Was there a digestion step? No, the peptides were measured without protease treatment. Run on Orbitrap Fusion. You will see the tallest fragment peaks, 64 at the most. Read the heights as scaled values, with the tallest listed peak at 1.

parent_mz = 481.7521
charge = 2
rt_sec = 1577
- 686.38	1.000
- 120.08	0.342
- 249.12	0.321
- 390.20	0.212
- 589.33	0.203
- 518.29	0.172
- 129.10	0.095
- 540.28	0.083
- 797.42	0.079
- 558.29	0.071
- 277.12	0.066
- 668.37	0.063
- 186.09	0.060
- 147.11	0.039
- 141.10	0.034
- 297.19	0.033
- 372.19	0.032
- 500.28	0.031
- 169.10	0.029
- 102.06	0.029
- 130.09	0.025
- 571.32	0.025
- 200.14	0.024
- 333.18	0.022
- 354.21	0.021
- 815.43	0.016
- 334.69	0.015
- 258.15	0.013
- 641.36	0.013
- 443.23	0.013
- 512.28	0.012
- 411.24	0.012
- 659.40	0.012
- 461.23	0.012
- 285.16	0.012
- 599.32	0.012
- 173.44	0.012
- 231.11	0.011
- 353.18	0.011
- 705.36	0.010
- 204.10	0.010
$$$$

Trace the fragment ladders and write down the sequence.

The uncharged mass of the precursor at m/z 481.7521 (2+) is 961.490 Da.

y ions: C-terminus first, starting mass water plus a proton (19.018):
y1 147.11: +128.09 = K
y(n) 333.18: +186.07 = maybe W, or A + D, or E + G; order not shown
y(n) 390.20: +57.02 = G
y(n) 518.29: +128.09 = K
y(n) 589.33: +71.04 = A
y(n) 686.38: +97.05 = P
y(n) 815.43: +129.05 = E
Gap from the last y ion to MH+: 147.07 = F

Result: FEPAKG(186.07 Da)K, incomplete where a mass is shown.

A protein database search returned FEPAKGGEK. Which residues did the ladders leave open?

Gap 186.07 -> GE (186.064)
Total: 961.487 Da calculated, 961.490 Da from the precursor.

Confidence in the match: 99%
Matched peaks: E immonium at 102.06, F immonium at 120.08, y1-H2O at 129.10, y1-NH3 at 130.09, int(PA-CO) at 141.10, y1 at 147.11, int(PA) at 169.10, int(AK) at 200.14, a2 at 249.12, y2-H2O at 258.15, b2 at 277.12, int(PAK) at 297.19, y3 at 333.18, y7-H2O++ at 334.69, int(PAKG) at 354.21, y4-H2O at 372.19, y4 at 390.20, int(PAKGG) at 411.24, y5-H2O at 500.28, y5 at 518.29, int(PAKGGE) at 540.28, y6-H2O at 571.32, y6 at 589.33, y7-H2O at 668.37, y7 at 686.38, y8-H2O at 797.42, y8 at 815.43